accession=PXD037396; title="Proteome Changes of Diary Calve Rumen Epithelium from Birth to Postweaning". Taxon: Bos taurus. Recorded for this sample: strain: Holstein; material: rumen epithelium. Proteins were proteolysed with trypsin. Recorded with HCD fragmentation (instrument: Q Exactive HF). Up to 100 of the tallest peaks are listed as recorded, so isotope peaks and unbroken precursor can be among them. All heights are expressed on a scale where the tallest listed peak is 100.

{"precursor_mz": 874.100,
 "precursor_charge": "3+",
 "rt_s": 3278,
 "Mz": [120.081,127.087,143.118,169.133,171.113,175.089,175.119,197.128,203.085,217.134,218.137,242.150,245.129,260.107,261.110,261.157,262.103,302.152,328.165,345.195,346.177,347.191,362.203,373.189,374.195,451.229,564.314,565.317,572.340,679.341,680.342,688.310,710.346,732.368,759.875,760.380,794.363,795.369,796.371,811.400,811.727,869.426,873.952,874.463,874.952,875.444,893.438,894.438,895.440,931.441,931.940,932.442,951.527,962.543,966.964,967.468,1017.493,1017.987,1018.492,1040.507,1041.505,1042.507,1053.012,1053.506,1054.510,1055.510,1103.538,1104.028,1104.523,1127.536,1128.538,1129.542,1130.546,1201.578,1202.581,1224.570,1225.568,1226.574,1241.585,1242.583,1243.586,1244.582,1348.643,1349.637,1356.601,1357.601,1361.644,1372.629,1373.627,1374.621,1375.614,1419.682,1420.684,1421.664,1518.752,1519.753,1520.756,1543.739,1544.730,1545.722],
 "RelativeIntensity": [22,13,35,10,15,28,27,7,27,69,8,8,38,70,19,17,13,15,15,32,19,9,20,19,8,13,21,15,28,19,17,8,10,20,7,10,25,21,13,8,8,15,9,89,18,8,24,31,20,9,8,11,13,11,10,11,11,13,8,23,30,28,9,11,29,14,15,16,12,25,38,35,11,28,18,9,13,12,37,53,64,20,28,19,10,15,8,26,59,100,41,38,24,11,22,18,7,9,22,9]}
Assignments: 261.157 (y3 +GGK); 362.203 (y4 +T); 572.340 (y6 +PI); 732.368 (y7 +C[Carbamidomethyl]); 869.426 (y8 +H); 1054.510 (y10 +GQ); 1201.578 (y11 +F); 1348.643 (y12 +F); 1419.682 (y13 +A); 710.346 (y13++); 1518.752 (y14 +V); 759.875 (y14++); 931.441 (y17++ +DEV); 966.964 (y18++ +A); 1017.493 (y19++ +T); 1053.012 (y20++ +A); 1103.538 (y21++ +T); 171.113 (b2 +GL); 143.118 (a2); 328.165 (int. PFT-H2O); 346.177 (int. PFT); 120.081 (Imm-F); 760.380 (y14++ isotope); 931.940 (y17++ isotope); 932.442 (y17++ 2nd isotope); 967.468 (y18++ isotope); 1017.987 (y19++ isotope); 1018.492 (y19++ 2nd isotope); 1053.506 (y20++ isotope); 1055.510 (y10 isotope); 1202.581 (y11 isotope); 1349.637 (y12 isotope); 1420.684 (y13 isotope); 1519.753 (y14 isotope); 1520.756 (y14 2nd isotope)
Likeliest peptide: GLPFTATADEVVAFFGQHC[Carbamidomethyl]PITGGK (0.99)
Mods: carbamidomethylation on C19
Elemental formula: C119H178N30O35S
Calculated monoisotopic mass: 2619.2792 Da
Matched intensity: 28%
Observed mass: 2619.278 Da